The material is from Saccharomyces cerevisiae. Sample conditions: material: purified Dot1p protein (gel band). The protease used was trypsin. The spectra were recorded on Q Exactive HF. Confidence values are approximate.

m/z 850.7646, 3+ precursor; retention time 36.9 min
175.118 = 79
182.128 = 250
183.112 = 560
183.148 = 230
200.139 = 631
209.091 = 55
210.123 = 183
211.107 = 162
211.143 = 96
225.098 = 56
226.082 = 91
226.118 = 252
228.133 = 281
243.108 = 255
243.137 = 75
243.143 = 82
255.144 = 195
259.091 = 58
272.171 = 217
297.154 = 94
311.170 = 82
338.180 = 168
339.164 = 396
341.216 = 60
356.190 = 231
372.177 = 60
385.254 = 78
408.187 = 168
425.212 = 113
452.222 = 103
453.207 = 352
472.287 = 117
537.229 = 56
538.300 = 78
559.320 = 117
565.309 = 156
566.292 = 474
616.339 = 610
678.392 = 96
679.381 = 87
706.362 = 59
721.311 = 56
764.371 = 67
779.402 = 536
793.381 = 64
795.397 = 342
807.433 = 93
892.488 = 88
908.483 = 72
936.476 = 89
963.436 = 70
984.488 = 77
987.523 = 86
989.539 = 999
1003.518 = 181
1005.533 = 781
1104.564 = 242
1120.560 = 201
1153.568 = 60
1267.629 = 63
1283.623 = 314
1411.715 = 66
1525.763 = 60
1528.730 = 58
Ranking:
1) QVQNLLEEANKYDP[Oxidation]IYGSSLPR [fair, 70%]
Interpreted peaks:
175.118 = 79 "y1+"
182.128 = 250 "?"
183.112 = 560 "?"
183.148 = 230 "int. LP-CO"
200.139 = 631 "a2+"
209.091 = 55 "?"
210.123 = 183 "b2-H2O+"
211.107 = 162 "b2-NH3+"
211.143 = 96 "int. LP"
225.098 = 56 "?"
226.082 = 91 "?"
226.118 = 252 "?"
228.133 = 281 "b2+"
243.108 = 255 "int. QN"
243.137 = 75 "?"
243.143 = 82 "int. NK"
255.144 = 195 "y2-NH3+"
259.091 = 58 "int. EE"
272.171 = 217 "y2+"
297.154 = 94 "?"
311.170 = 82 "?"
338.180 = 168 "b3-H2O+"
339.164 = 396 "b3-NH3+"
341.216 = 60 "int. NLL"
356.190 = 231 "b3+"
372.177 = 60 "int. LEE"
385.254 = 78 "y3+"
408.187 = 168 "?"
425.212 = 113 "?"
452.222 = 103 "b4-H2O+"
453.207 = 352 "b4-NH3+"
472.287 = 117 "y4+"
537.229 = 56 "?"
538.300 = 78 "?"
559.320 = 117 "y5+"
565.309 = 156 "b5-H2O+"
566.292 = 474 "b5-NH3+"
616.339 = 610 "y6+"
678.392 = 96 "b6-H2O+"
679.381 = 87 "b6-NH3+"
706.362 = 59 "y12++"
721.311 = 56 "?"
764.371 = 67 "b13-H2O++"
779.402 = 536 "y7+"
793.381 = 64 "?"
795.397 = 342 "?"
807.433 = 93 "b7-H2O+"
892.488 = 88 "y8+"
908.483 = 72 "?"
936.476 = 89 "b8-H2O+"
963.436 = 70 "?"
984.488 = 77 "y17++"
987.523 = 86 "y9-H2O+"
989.539 = 999 "?"
1003.518 = 181 "?"
1005.533 = 781 "y9+"
1104.564 = 242 "?"
1120.560 = 201 "y10+"
1153.568 = 60 "y20-NH3++"
1267.629 = 63 "?"
1283.623 = 314 "y11+"
1411.715 = 66 "y12+"
1525.763 = 60 "y13+"
1528.730 = 58 "b13-NH3+"